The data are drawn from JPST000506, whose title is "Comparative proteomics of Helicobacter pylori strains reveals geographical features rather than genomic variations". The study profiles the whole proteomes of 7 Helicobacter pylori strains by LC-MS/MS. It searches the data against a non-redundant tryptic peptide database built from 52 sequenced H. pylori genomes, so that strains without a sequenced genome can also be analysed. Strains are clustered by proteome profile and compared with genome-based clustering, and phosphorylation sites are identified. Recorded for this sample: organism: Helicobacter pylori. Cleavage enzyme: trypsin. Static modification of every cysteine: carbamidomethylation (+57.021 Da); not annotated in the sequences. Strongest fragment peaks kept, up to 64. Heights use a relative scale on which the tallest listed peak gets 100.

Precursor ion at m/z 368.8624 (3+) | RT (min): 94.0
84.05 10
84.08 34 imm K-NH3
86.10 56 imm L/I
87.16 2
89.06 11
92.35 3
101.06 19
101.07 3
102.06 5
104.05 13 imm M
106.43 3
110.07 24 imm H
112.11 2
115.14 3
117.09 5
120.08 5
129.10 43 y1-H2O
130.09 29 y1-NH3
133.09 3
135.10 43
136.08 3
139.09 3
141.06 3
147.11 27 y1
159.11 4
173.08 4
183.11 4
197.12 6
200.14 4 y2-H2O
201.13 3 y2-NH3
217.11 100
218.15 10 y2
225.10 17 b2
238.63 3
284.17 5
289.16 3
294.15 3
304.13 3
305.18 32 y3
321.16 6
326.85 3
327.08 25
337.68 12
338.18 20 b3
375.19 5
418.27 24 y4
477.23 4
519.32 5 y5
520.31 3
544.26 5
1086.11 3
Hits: {"SHLM[Oxidation]TTLSAK": 0.99}
Calculated mass: 1103.5645 Da
Precursor mass error: +0.8 ppm
Share of listed intensity explained: 51%
Bond coverage: 7 of 9
Residues whose order the peaks leave open: S1-H2, M4-T5